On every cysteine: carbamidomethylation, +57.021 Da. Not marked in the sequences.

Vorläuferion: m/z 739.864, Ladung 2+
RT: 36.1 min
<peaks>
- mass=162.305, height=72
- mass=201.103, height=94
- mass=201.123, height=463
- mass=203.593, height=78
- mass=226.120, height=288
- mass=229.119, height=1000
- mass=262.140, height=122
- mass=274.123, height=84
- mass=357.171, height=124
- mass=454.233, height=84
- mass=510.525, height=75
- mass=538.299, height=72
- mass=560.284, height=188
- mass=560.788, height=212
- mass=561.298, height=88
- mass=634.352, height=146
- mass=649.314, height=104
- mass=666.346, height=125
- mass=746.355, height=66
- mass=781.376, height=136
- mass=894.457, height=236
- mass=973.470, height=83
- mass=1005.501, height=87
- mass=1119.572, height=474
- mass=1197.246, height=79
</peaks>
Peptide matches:
#1 VEMPQLDQYLDK: 0.99
Mods: none
Molecular formula: C65H103N15O22S
Bonds covered: 6 of 11
Measured neutral mass: 1477.713 Da
Order not fixed by the main ion series: V1-E2, P4-Q5, Q8-L10, D11-K12
Peak identities: 229.119 is b2 | 1119.572 is y9 | 201.123 is a2 | 226.120 is internal-PQ | 894.457 is y7 | 560.788 is y9²⁺ iso1 | 560.284 is y9²⁺ | 781.376 is y6 | 666.346 is y5 | 262.140 is y2 | 649.314 is y5-NH3 | 454.233 is internal-PQLD

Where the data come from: The study asks how the CCCH zinc finger protein MD3 controls male gametocyte development in Plasmodium falciparum. Proximity labelling (BioID) of MD3 in gametocytes, followed by mass spectrometry of the biotinylated proteins, was used to map its interaction network. Recorded for this sample: organism: Plasmodium falciparum. The protein sample was treated with trypsin for digestion. Fragmentation method: HCD.